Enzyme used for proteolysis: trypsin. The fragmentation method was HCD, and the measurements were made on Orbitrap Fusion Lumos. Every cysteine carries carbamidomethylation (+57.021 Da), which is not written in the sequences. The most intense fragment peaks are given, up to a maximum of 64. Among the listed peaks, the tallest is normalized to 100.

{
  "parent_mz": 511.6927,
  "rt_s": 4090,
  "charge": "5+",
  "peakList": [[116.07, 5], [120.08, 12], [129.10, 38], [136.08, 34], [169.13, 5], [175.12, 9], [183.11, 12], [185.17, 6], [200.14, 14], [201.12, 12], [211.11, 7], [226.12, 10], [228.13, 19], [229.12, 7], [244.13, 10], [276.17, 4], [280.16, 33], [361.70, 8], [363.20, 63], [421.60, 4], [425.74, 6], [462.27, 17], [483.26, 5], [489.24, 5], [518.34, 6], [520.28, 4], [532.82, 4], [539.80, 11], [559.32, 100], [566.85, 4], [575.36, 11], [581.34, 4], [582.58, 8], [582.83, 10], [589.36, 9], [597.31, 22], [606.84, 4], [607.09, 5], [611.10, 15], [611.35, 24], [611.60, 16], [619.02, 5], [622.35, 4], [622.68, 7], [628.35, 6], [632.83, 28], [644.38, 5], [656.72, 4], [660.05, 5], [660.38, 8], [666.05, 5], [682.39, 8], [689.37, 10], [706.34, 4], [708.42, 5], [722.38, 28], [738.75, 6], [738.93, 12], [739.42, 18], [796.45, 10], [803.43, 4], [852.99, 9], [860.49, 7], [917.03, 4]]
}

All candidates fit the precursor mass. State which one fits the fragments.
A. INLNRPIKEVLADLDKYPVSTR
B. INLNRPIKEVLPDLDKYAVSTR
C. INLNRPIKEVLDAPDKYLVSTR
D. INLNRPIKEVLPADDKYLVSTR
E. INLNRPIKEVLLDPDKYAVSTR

A, namely INLNRPIKEVLADLDKYPVSTR.

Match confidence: 99%
Ion assignments:
| m/z | ion |
|---|---|
| 136.08 | Imm-Y |
| 175.12 | y1 |
| 200.14 | a2 |
| 201.12 | internal EV-CO |
| 211.11 | b2-NH3 |
| 228.13 | b2 |
| 229.12 | internal EV |
| 244.13 | internal DK |
| 276.17 | y2 |
| 280.16 | y5 2+ |
| 361.70 | y6 2+ |
| 363.20 | y3 |
| 425.74 | y7 2+ |
| 462.27 | y4 |
| 483.26 | y8 2+ |
| 520.28 | internal LDKY |
| 539.80 | y9 2+ |
| 559.32 | y5 |
| 589.36 | b10 2+ |
| 597.31 | y10 2+ |
| 632.83 | y11 2+ |
| 666.05 | b17 3+ |
| 689.37 | y12 2+ |
| 708.42 | b6 |
| 722.38 | y6 |
| 738.75 | y19 3+ |
| 738.93 | b13 2+ |
| 739.42 | b13 2+ isotope |
| 803.43 | y14 2+ |
| 852.99 | b15 2+ |
| 917.03 | b16 2+ |